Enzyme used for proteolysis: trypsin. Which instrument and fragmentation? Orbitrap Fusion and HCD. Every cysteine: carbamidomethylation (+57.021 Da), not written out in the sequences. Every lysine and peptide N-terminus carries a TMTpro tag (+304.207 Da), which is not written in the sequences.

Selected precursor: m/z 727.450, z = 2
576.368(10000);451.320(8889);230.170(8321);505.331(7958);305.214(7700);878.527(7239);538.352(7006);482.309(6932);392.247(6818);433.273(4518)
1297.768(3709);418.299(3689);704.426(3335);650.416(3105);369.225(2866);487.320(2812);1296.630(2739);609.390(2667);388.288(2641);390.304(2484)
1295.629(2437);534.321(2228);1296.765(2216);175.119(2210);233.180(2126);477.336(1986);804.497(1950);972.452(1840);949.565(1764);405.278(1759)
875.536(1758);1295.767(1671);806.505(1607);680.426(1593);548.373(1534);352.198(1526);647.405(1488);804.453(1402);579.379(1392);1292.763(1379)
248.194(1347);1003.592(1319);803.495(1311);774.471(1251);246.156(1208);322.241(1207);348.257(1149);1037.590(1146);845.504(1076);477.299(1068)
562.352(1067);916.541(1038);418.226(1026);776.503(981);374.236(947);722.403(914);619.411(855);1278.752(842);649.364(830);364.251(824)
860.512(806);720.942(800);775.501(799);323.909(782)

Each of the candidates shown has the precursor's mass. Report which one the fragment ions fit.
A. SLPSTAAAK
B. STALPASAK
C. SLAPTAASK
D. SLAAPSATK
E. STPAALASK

C

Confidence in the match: 99%
Peak annotations: 451.320: y1; 538.352: y2; 609.390: y3; 680.426: y4; 878.527: y6; 949.565: y7; 392.247: b1; 505.331: b2; 576.368: b3; 774.471: b5; 845.504: b6; 916.541: b7; 860.512: y6-H2O; 487.320: b2-H2O; 364.251: a1; 477.336: a2; 548.373: a3; 305.214: whole tag